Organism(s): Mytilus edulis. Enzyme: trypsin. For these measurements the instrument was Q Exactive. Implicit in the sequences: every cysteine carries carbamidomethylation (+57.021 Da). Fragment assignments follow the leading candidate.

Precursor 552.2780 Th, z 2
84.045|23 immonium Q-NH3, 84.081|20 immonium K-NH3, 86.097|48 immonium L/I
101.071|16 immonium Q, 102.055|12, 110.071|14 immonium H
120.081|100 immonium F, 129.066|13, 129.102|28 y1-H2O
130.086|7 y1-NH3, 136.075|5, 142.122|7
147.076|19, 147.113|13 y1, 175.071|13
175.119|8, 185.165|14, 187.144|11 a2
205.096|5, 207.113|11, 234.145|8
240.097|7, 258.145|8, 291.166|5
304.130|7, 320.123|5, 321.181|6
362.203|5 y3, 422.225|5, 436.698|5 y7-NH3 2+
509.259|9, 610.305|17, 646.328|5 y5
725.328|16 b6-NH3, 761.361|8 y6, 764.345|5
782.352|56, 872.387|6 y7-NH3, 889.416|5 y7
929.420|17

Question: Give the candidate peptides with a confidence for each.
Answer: LTQDFHTNK
P(correct): 0.99
Another precursor seems to contribute: SSFGDTSTSSK, 2+, precursor 552.25. Ions: b2 175.071, y2 234.145, y4 422.225, y5 509.259, y6 610.305, y8 782.352, y9 929.420